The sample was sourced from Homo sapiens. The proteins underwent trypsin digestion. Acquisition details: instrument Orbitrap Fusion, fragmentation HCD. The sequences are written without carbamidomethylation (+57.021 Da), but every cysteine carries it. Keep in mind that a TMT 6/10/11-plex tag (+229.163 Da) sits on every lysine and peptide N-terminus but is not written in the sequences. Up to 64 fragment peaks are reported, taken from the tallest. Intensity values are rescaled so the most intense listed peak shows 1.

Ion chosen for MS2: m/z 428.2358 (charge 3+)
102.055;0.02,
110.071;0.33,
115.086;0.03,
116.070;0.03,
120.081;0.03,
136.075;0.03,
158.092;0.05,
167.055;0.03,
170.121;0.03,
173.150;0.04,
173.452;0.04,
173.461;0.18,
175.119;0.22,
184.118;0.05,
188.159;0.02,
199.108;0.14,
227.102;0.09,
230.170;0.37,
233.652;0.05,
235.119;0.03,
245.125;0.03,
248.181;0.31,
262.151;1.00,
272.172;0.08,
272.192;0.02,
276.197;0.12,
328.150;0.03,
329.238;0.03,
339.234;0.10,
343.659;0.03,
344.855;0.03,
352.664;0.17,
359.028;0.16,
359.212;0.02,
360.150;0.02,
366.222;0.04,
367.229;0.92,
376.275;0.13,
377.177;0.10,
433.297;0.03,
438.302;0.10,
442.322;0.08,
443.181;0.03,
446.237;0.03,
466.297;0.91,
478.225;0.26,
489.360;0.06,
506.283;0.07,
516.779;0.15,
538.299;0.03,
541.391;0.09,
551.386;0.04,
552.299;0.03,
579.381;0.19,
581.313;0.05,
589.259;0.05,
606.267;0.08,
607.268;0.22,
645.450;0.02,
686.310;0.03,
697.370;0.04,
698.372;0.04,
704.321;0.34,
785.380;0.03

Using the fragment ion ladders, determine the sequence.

The precursor has m/z 428.2358 and charge 3+, which gives a neutral mass of 1281.686 Da.

y ladder, starting at 19.018 for water plus a proton, read from the C-terminus:
y1 175.119: +156.101 = R
y2 262.151: +87.032 = S
y3 377.177: +115.026 = tentatively D
y4 478.225: +101.048 = T
y5 607.268: +129.043 = E
y6 704.321: +97.053 = P
What remains between the final y ion and the whole peptide (MH+)? 578.37 = a gap of unknown composition

b series, N-terminal end first, starting from the mass of a proton (1.007):
b1 367.229: +366.222 = H with the terminal +229.16
b2 466.297: +99.068 = V
b3 579.381: +113.084 = L/I

Together the steps give HVLPET<gap 115.026>SR, with each open stretch written as its mass. L stands for leucine or isoleucine, which have the same mass.

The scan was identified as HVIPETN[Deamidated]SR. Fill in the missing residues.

The gap of 115.026 is N[Deamidated], calculated 115.027.
The peptide's calculated mass is 1281.688 Da.

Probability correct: 99%
Peak assignments:
ion	m/z
E immonium	102.055
H immonium	110.071
y1-NH3	158.092
y1	175.119
b1²⁺	184.118
internal PE-CO	199.108
internal PE	227.102
tag ion	230.170
b2²⁺	233.652
y2-NH3	245.125
y2	262.151
internal PET	328.150
a1	339.234
y6-H2O²⁺	343.659
y6²⁺	352.664
y3-NH3	360.150
b1	367.229
y3	377.177
a2	438.302
b2	466.297
y4	478.225
a3	551.386
b3	579.381
y5-H2O	589.259
y5	607.268
y6-H2O	686.310
y6	704.321